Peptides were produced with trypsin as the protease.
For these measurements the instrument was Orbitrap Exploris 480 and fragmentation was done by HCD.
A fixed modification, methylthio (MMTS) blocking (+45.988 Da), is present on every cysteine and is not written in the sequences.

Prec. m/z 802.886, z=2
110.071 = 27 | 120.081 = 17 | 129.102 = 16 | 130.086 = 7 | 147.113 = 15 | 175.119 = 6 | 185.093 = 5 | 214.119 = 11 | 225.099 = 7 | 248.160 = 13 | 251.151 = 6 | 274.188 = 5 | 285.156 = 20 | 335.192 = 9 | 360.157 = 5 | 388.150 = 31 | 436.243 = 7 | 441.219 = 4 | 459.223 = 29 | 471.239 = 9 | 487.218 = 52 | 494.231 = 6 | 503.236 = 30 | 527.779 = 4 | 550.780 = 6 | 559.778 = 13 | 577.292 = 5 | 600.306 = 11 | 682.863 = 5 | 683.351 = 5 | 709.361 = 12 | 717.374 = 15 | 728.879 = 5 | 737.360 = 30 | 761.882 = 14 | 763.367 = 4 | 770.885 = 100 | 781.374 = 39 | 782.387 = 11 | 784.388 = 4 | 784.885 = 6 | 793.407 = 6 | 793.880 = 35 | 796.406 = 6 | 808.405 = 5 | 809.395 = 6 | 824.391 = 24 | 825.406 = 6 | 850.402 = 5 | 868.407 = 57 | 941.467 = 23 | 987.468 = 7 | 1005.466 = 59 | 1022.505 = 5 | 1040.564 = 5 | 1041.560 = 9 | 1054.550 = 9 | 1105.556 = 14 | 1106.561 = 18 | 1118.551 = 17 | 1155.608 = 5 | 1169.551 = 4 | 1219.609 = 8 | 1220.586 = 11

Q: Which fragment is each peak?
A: 110.071 = Imm-H | 120.081 = Imm-F | 129.102 = y1-H2O | 130.086 = y1-NH3 | 147.113 = y1 | 185.093 = internal SP | 225.099 = internal HS | 248.160 = y2 | 251.151 = internal IH | 335.192 = y3 | 360.157 = a3 | 388.150 = b3 | 436.243 = y4 | 459.223 = a4 | 471.239 = y9-CH4SO²⁺ | 487.218 = b4 | 494.231 = y9-H2O²⁺ | 503.236 = y9²⁺ | 527.779 = y10-CH4SO²⁺ | 559.778 = y10²⁺ | 600.306 = b5 | 709.361 = a6 | 717.374 = y7-CH4SO | 737.360 = b6 | 763.367 = y7-H2O | 770.885 = p-CH4SO²⁺ | 781.374 = y7 | 793.880 = p-H2O²⁺ | 824.391 = b7 | 850.402 = y8-H2O | 868.407 = y8 | 941.467 = y9-CH4SO | 1005.466 = y9 | 1054.550 = y10-CH4SO | 1118.551 = y10

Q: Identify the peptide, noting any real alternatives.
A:
  (-17.03)-QEFVIHSPTM(+15.99)TSTK - near certain, 99%

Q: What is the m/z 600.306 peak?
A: The peak at m/z 600.306 is b5: the first 5 residues (QEFVI), charge 1+.

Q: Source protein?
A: Acyl-coenzyme A oxidase (Acox2, A6K0B3), residues 233 to 246.

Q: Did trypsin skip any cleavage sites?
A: No, none.

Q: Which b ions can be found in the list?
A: b3, b4, b5, b6 and b7.